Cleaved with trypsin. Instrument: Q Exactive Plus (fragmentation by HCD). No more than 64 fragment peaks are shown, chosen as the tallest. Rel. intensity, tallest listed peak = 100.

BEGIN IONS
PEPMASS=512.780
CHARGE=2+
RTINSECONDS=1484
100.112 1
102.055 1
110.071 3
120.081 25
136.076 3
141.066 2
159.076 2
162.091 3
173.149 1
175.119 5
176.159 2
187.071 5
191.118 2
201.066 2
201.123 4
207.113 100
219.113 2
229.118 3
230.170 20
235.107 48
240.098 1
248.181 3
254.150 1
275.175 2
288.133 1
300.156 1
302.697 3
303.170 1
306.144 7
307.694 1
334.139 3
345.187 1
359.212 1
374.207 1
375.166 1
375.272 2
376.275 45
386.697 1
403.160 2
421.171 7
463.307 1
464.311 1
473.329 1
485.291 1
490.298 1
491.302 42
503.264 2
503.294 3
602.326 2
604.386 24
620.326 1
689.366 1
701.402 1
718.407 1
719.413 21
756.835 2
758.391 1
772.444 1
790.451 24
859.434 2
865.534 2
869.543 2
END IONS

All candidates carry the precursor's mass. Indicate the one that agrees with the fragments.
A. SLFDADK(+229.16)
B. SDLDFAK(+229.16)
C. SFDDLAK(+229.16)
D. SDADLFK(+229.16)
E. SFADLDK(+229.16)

SFADLDK(+229.16), option E. b and y ion matches: 3 for A, 1 for B, 3 for C, 1 for D and 8 for E.

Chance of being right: 98%
Fragment matches: 376.275 -> y1, 491.302 -> y2, 604.386 -> y3, 719.413 -> y4, 790.451 -> y5, 235.107 -> b2, 306.144 -> b3, 421.171 -> b4, 701.402 -> y4-H2O, 772.444 -> y5-H2O, 288.133 -> b3-H2O, 403.160 -> b4-H2O, 207.113 -> a2, 159.076 -> internal AD-CO, 187.071 -> internal AD, 191.118 -> internal FA-CO, 201.123 -> internal DL-CO, 219.113 -> internal FA, 229.118 -> internal DL, 300.156 -> internal ADL, 334.139 -> internal FAD, 120.081 -> imm. F, 230.170 -> cleaved tag